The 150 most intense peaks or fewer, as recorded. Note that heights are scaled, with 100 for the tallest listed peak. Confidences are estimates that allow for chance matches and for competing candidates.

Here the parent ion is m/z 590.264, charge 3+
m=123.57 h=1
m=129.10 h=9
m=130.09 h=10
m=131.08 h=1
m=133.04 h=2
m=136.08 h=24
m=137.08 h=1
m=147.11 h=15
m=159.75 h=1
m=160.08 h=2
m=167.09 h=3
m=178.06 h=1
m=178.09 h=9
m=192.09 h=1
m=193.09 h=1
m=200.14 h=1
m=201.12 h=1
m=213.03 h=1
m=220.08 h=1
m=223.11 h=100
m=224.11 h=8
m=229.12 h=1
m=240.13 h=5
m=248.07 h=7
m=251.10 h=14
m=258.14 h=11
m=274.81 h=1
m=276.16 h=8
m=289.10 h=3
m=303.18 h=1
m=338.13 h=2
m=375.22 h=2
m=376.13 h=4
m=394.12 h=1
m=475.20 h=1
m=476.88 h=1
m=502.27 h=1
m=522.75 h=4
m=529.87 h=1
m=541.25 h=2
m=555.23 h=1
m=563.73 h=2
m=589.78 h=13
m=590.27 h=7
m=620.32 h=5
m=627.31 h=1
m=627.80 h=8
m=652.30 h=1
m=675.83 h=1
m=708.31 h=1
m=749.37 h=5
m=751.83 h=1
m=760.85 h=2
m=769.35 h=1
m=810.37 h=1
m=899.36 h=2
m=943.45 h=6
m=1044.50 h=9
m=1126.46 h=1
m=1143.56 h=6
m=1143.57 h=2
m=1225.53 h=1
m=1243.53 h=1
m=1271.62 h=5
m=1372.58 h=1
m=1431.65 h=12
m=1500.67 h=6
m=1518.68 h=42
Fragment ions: y1 +K (147.11) | y2 +E (276.16) | y3 +V (375.22) | y6 +GST (620.32) | y7 +E (749.37) | y8 +H(cam) (943.45) | y9 +T (1044.50) | y9^2+ (522.75) | y10 +V (1143.56) | y11 +Q (1271.62) | y12 +C(cam) (1431.65) | y13 +S (1518.68) | b2 +SY (251.10) | b3 +S (338.13) | y1-18 (129.10) | y1-17 (130.09) | y2-18 (258.14) | y11-18^2+ (627.31) | y11-17^2+ (627.80) | y13-18 (1500.67) | a2 (223.11) | p^3+ (590.27) | internal-VT (201.12) | internal-SC(cam)-28 (220.08) | internal-VE (229.12) | internal-SC(cam) (248.07) | internal-C(cam)Q (289.10) | internal-SC(cam)Q (376.13) | internal-SC(cam)QV (475.20) | imm. C(cam) (133.04) | imm. Y (136.08) | imm. Y isotope (137.08) | a2 isotope (224.11)
Candidate: SYSC(cam)QVTH(cam)EGSTVEK (prob. 90%)
Modifications: carbamidomethylation on C4 and carbamidomethylation on H8
Elemental formula: C72H113N21O29S
Calculated monoisotopic mass: 1767.7734 Da
Matched intensity: 84%
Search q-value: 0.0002
Neutral mass: 1767.770 Da
Order not fixed by the main ion series: S1-Y2, G10-T12

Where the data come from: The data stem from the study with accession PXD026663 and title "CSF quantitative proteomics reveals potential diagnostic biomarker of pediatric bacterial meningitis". Species: Homo sapiens. Conditions of this sample: material: cerebrospinal fluid. Protease: trypsin. Instrument for these spectra: Q Exactive. The software merged each recognised isotope cluster into one peak at charge 1.